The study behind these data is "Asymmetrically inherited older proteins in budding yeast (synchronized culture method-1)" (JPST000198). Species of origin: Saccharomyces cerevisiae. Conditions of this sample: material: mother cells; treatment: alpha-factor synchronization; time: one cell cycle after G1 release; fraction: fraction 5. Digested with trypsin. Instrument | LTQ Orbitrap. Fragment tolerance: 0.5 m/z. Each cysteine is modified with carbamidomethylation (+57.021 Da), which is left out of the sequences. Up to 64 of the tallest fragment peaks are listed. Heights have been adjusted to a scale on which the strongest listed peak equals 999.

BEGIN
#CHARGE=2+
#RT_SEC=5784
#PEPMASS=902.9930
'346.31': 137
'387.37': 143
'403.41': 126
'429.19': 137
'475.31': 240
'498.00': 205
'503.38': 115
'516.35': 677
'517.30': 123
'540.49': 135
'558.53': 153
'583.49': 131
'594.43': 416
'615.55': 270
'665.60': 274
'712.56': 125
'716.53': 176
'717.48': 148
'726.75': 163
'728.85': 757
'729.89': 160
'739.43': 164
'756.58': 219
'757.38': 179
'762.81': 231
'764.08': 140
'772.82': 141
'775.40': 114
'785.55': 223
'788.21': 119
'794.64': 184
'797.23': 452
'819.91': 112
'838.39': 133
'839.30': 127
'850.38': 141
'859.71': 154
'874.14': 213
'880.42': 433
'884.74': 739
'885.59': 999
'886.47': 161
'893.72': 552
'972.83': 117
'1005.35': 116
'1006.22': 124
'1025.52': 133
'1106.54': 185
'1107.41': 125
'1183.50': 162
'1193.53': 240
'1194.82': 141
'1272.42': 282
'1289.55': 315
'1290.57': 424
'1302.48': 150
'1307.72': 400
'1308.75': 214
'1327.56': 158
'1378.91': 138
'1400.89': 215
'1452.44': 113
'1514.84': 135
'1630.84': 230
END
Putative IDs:
1. IVTLANSTNEFVEIVR (prob. 99%)
Precursor error: -0.9 ppm
Matched intensity: 36%
Bond coverage: 10 of 15
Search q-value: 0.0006
Protein match: Polyamine oxidase FMS1 (FMS1, P50264)
Species: Saccharomyces cerevisiae
Stretches of unproven order: I1-V2, T3-L4, N9-F11, I14-V15
Peak identities: 387.37: y3, 516.35: y4, 615.55: y5, 1005.35: y8, 503.38: y8++, 1106.54: y9, 1193.53: y10, 1307.72: y11, 1378.91: y12, 797.23: y14++, 1289.55: b12, 1630.84: b15, 1290.57: y11-NH3, 594.43: b6-H2O, 1025.52: b10-H2O, 1514.84: b14-NH3, 893.72: prec-H2O++, 517.30: y4 isotope, 1107.41: y9 isotope, 1308.75: y11 isotope